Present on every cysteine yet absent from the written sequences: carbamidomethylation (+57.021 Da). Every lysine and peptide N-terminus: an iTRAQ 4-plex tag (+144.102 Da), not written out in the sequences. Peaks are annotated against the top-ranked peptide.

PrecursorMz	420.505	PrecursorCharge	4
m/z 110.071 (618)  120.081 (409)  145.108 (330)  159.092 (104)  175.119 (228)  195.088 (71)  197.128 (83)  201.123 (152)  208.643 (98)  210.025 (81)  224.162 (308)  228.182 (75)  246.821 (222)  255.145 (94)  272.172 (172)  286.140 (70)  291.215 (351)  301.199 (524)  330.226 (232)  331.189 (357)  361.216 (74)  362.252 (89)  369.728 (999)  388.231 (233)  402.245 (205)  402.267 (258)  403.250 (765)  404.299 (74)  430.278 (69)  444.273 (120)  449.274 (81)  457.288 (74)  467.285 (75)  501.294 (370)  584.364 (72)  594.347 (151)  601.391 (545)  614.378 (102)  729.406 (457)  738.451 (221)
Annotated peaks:
110.071	H immonium
145.108	tag ion
159.092	W immonium
175.119	y1
195.088	internal HG
246.821	y5^3
255.145	y2-NH3
272.172	y2
286.140	internal GLD
301.199	y4^2
330.226	internal GK
331.189	b1
361.216	y5-NH3^2
369.728	y5^2
444.273	b2
467.285	internal HGK
501.294	b3
584.364	y4-NH3
601.391	y4
614.378	b4
729.406	b5
738.451	y5
Peptide call: WIGLDLVHGKPR
Confidence: almost certain, 99%
Mods: only the fixed ones
Molecular formula: C73[13C]6H127N21[15N]2O17
Theoretical neutral mass: 1677.9922 Da
Bond coverage: 9 of 11

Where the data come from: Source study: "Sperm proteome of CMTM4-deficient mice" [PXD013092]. Taxon: Mus musculus. Cleavage enzyme: trypsin. Data were collected on Q Exactive.